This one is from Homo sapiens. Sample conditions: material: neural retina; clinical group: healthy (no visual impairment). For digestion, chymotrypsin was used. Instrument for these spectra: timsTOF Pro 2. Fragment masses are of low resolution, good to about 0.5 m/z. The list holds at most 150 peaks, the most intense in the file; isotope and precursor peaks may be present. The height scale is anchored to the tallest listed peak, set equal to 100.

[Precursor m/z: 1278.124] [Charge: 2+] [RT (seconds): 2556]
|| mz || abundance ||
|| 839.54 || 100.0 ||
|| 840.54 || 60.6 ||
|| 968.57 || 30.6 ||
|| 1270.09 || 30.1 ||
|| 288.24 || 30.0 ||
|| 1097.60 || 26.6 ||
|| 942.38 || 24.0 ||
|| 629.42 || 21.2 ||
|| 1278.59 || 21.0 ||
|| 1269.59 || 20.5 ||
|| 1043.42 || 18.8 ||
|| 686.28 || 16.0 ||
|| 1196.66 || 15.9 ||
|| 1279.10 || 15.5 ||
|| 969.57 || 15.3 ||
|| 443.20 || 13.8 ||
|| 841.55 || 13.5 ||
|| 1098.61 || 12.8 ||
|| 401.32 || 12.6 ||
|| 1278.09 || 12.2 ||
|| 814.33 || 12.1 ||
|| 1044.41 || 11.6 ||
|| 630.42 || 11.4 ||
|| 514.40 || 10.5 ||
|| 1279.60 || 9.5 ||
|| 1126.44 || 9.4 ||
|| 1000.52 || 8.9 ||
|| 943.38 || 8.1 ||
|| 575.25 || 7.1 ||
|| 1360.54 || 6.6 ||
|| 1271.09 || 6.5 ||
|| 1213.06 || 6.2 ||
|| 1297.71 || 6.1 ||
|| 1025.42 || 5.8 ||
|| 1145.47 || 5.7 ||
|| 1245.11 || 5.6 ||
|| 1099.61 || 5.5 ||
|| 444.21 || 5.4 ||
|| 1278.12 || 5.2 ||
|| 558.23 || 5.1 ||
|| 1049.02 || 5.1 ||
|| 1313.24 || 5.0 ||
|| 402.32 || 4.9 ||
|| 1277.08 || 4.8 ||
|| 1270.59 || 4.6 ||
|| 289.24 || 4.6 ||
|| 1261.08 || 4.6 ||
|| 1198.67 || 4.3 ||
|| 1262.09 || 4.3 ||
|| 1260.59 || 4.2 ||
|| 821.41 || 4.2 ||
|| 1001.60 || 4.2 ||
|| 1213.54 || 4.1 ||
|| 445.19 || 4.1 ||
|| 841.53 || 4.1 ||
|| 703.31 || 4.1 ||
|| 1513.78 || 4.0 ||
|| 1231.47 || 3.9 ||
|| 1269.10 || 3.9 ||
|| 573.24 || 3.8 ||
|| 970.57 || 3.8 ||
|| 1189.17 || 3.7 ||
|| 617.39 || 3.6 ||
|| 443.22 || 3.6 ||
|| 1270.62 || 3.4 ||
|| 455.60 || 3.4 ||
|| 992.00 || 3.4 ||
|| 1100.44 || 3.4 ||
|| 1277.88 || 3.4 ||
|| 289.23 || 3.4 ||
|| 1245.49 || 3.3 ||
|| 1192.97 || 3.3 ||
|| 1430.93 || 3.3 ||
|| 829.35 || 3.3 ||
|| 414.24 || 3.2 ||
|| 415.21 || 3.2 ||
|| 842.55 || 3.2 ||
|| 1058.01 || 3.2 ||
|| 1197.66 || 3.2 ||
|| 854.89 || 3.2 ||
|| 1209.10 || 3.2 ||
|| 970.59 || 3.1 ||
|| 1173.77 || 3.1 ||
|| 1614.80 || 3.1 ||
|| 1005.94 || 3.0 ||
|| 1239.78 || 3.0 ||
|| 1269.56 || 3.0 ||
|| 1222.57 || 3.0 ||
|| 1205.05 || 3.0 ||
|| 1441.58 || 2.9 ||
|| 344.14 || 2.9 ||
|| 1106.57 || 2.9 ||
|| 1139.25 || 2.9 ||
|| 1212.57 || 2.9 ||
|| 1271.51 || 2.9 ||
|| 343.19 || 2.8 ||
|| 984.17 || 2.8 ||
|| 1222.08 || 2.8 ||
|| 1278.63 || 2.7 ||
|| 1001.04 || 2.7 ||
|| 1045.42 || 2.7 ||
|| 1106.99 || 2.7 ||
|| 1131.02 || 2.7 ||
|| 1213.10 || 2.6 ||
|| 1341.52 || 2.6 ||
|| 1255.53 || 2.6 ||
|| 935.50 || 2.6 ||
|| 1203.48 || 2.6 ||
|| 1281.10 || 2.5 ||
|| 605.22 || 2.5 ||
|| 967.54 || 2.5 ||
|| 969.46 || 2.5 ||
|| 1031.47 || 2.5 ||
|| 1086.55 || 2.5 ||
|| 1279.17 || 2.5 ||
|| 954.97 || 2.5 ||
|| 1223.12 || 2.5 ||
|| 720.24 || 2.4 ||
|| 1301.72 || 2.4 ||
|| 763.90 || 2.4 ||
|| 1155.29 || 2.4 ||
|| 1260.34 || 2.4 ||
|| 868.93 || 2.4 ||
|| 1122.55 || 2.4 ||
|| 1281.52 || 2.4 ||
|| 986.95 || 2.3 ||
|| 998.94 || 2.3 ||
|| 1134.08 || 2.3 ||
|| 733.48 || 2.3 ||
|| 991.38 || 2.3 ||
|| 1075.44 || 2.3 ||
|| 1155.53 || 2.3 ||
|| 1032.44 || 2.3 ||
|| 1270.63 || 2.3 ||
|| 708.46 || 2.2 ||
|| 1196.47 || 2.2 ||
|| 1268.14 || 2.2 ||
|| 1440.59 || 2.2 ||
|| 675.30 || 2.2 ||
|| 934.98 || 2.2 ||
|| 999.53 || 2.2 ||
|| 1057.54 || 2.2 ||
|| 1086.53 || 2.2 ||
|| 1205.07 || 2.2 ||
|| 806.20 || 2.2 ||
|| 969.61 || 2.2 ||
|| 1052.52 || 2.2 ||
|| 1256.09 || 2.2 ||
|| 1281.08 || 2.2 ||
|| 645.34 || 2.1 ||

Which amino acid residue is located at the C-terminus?
Leucine or isoleucine, symbol L/I.

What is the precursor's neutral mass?
(m/z − 1.00728) × 2 = 2554.233 Da.

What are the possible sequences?
[Acetyl]-ADDVDQQQTTNTVEEPLDLIRL (confidence 0.99)

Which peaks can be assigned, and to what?
288.24 (y2); 344.14 (b3); 401.32 (y3); 402.32 (y3 isotope); 415.21 (a4); 443.20 (b4); 514.40 (y4); 558.23 (b5); 629.42 (y5); 630.42 (y5 isotope); 686.28 (b6); 814.33 (b7); 839.54 (y7); 840.54 (y7 isotope); 942.38 (b8); 943.38 (b8 isotope); 968.57 (y8); 969.46 (y8 isotope); 1025.42 (b9-18); 1043.42 (b9); 1044.41 (b9 isotope); 1097.60 (y9); 1098.61 (y9 isotope); 1126.44 (b10-18); 1196.66 (y10); 1197.66 (y10 isotope); 1270.09 (prec-17^2+); 1297.71 (y11); 1341.52 (b12-18); 1440.59 (b13-18); 1441.58 (b13-17)

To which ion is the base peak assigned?
The m/z 839.54 peak is y7, meaning the last 7 residues (PLDLIRL), charge 1+.